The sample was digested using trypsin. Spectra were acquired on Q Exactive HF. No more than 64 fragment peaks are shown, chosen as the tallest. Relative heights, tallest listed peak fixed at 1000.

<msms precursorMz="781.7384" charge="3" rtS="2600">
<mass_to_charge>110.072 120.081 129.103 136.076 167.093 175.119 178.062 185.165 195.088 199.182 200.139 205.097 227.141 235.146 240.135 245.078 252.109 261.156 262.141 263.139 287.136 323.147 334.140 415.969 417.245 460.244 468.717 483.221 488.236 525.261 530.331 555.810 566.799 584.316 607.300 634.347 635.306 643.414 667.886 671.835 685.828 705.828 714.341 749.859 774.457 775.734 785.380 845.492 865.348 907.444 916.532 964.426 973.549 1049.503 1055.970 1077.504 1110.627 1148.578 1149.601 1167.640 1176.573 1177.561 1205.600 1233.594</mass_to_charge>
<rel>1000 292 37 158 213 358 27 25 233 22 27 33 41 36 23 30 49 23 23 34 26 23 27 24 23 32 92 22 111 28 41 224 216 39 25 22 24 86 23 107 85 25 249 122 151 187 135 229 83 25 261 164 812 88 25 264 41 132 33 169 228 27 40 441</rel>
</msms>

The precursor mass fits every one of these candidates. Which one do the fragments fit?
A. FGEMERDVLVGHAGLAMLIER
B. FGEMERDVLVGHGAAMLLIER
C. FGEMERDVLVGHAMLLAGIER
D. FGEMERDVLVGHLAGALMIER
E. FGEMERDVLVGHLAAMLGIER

Candidate B.

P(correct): 0.99
Marked peaks: 110.072: H immonium, 120.081: F immonium, 167.093: internal GH-28, 175.119: y1, 195.088: internal GH, 205.097: b2, 252.109: internal GHG, 287.136: y2-17, 323.147: internal GHGA, 334.140: b3, 417.245: y3, 530.331: y4, 555.810: y10^2, 584.316: y11^2, 643.414: y5, 685.828: b12^2, 705.828: b13-17^2, 714.341: b13^2, 749.859: b14^2, 774.457: y6, 775.734: precursor-18^3, 785.380: b15^2, 845.492: y7, 865.348: b7, 907.444: b17^2, 916.532: y8, 964.426: b8, 973.549: y9, 1049.503: a9, 1077.504: b9, 1148.578: a10, 1167.640: y11, 1176.573: b10, 1205.600: a11, 1233.594: b11